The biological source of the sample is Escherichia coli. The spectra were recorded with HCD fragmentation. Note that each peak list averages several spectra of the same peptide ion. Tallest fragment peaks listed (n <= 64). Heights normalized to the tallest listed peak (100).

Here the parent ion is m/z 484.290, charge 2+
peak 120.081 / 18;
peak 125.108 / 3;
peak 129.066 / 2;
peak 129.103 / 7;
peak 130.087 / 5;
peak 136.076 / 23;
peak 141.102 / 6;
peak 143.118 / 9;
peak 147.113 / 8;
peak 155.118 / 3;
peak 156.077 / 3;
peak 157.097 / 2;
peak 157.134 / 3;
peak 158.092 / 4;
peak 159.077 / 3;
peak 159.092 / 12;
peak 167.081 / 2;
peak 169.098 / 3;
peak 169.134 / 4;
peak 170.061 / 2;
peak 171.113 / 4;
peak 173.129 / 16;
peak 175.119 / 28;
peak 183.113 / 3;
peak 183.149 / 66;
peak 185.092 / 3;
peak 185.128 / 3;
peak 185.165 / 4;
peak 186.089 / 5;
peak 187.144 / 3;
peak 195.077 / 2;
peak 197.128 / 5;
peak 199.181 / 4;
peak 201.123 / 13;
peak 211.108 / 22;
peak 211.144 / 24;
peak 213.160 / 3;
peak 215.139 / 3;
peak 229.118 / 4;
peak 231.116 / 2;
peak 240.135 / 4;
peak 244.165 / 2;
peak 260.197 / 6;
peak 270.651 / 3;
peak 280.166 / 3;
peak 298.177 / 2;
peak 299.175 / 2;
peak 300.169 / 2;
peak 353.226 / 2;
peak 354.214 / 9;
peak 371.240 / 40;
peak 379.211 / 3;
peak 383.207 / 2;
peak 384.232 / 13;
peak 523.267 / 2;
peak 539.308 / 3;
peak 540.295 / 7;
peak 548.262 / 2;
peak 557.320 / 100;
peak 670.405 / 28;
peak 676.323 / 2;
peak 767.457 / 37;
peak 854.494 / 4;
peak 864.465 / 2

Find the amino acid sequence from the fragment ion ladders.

For the precursor at m/z 484.290 in charge state 2+, the neutral mass is 966.565 Da.

Reading the y ions from the C-terminus, with water plus a proton (19.018) as the start:
y1 175.119: +156.101 = R
y3 371.240: +196.121 = possibly P + V
y4 557.320: +186.080 = W
y5 670.405: +113.085 = L/I
y6 767.457: +97.052 = P
y7 854.494: +87.037 = S
Difference between MH+ and the last y ion: 113.08 = L/I

b ladder, starting at 1.007 for a proton, read from the N-terminus:
b2 201.123: +200.116 = possibly L/I + S, or T + V
b3 298.177: +97.054 = P

These singly charged ions give only part of the sequence: LSPLW{196.121}R. I and L are not distinguished.

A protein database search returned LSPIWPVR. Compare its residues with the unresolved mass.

The gap of 196.121 is PV, calculated 196.121.
Whole peptide: calculated 966.565 Da, measured 966.565.

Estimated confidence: high, 99%
Ions assigned:
175.12 y1
371.24 y3
557.32 y4
670.41 y5
767.46 y6
384.23 y6^2
854.49 y7
201.12 b2
298.18 b3
158.09 y1-NH3
353.23 y3-H2O
354.21 y3-NH3
539.31 y4-H2O
540.30 y4-NH3
270.65 y4-NH3^2
183.11 b2-H2O
280.17 b3-H2O
173.13 a2
157.10 int SP-CO
167.08 int SP-H2O
169.13 int PV-CO
183.15 int PI-CO
185.09 int SP
197.13 int PV
211.14 int PI
300.17 int IW
383.21 int WPV
159.09 Imm-W